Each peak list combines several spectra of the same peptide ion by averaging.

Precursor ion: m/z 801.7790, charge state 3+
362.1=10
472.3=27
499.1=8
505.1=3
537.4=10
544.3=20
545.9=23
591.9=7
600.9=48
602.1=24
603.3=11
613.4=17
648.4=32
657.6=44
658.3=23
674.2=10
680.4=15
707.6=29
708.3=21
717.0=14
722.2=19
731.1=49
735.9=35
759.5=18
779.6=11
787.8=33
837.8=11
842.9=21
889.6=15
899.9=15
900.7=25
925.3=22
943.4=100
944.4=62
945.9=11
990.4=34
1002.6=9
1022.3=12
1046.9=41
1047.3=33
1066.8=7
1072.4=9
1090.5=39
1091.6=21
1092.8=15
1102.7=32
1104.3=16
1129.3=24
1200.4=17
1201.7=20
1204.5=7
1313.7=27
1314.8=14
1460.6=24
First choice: TPIFFIRDPILFPSFIHSQK
Probability: 99%
Mods: none
Intensity explained: 62%
Cleavages seen: 13 of 19
Source protein: Catalase (CAT, P04040)
Interpreted peaks:
362.1=10 <y3>
472.3=27 <y8^2 or y12^3>
499.1=8 <y4>
505.1=3 <?>
537.4=10 <?>
544.3=20 <b9^2>
545.9=23 <y9^2>
591.9=7 <b10-H2O^2>
600.9=48 <b10^2>
602.1=24 <?>
603.3=11 <?>
613.4=17 <?>
648.4=32 <b11-H2O^2>
657.6=44 <b11^2>
658.3=23 <?>
674.2=10 <?>
680.4=15 <?>
707.6=29 <y12^2>
708.3=21 <?>
717.0=14 <?>
722.2=19 <?>
731.1=49 <b12^2>
735.9=35 <y18^3>
759.5=18 <?>
779.6=11 <b13^2>
787.8=33 <?>
837.8=11 <?>
842.9=21 <y14^2>
889.6=15 <?>
899.9=15 <y15^2>
900.7=25 <?>
925.3=22 <?>
943.4=100 <y8>
944.4=62 <y8 isotope>
945.9=11 <?>
990.4=34 <b8>
1002.6=9 <?>
1022.3=12 <?>
1046.9=41 <y17^2>
1047.3=33 <?>
1066.8=7 <?>
1072.4=9 <y9-H2O>
1090.5=39 <y9>
1091.6=21 <y9 isotope>
1092.8=15 <?>
1102.7=32 <?>
1104.3=16 <?>
1129.3=24 <b19^2>
1200.4=17 <?>
1201.7=20 <?>
1204.5=7 <?>
1313.7=27 <b11>
1314.8=14 <b11 isotope>
1460.6=24 <b12>

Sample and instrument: The sample analysed here came from Homo sapiens. Fragmented using CID. Fragment tolerance: 0.5 m/z.